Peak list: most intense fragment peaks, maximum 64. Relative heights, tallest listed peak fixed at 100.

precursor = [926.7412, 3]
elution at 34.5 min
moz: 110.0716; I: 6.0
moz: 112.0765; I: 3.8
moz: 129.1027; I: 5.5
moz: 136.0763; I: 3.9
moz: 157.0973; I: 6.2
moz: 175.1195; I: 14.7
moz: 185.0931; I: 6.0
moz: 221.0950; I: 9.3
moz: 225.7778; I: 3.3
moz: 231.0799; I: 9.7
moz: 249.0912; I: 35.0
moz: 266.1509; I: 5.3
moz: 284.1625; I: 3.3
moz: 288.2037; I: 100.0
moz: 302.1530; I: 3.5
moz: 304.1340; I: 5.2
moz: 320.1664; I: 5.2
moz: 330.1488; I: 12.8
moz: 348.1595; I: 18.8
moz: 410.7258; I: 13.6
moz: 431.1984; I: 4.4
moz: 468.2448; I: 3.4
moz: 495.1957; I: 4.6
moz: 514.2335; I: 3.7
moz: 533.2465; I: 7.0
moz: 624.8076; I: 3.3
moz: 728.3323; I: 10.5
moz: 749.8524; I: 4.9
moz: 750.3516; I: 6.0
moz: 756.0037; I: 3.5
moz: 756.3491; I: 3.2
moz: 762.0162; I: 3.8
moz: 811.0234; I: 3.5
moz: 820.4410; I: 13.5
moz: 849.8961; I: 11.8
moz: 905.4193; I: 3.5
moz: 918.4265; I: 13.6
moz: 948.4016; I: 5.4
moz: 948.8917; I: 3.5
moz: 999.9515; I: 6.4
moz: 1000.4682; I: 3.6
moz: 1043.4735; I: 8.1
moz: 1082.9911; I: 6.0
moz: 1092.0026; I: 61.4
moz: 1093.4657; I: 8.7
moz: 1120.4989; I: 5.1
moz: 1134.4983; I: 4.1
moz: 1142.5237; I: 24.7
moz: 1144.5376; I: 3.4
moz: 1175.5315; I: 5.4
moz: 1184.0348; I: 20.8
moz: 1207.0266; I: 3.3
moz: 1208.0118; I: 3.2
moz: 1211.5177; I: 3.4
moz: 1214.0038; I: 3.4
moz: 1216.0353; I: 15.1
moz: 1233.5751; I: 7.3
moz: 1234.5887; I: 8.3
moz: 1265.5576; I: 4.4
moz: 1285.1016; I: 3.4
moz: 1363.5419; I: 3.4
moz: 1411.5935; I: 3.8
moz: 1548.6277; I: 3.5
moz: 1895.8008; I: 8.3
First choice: M(ox)TVM(ox)TPSYHAESYSPEDNRFDLR
Assignment confidence: firm, 99%
Elemental formula: C118H176N32O42S2; Calculated mass: 2777.2061 Da; Mass error: -1.6 ppm; Bonds covered: 14 of 22; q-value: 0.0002; Observed mass: 2777.202 Da
Ion assignments:
| m/z | ion |
|---|---|
| 110.0716 | Imm-H |
| 136.0763 | Imm-Y |
| 175.1195 | y1 |
| 185.0931 | b2-CH4SO |
| 221.0950 | a2 |
| 231.0799 | b2-H2O |
| 249.0912 | b2 |
| 284.1625 | b3-CH4SO |
| 288.2037 | y2 |
| 320.1664 | a3 |
| 330.1488 | b3-H2O |
| 348.1595 | b3 |
| 410.7258 | y6^2+ |
| 431.1984 | b4-CH4SO |
| 468.2448 | y7^2+ |
| 495.1957 | b4 |
| 533.2465 | int(DNRF) |
| 624.8076 | y10^2+ |
| 749.8524 | y12^2+ |
| 750.3516 | y12^2+ isotope |
| 811.0234 | y20^3+ |
| 820.4410 | y6 |
| 849.8961 | y14^2+ |
| 918.4265 | y15^2+ |
| 999.9515 | y16^2+ |
| 1043.4735 | y17^2+ |
| 1082.9911 | y18-H2O^2+ |
| 1092.0026 | y18^2+ |
| 1142.5237 | y19^2+ |
| 1144.5376 | y9-NH3 |
| 1184.0348 | y20-CH4SO^2+ |
| 1207.0266 | y20-H2O^2+ |
| 1216.0353 | y20^2+ |
| 1233.5751 | y21-CH4SO^2+ |
| 1265.5576 | y21^2+ |

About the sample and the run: Cleaved with trypsin. These are HCD spectra.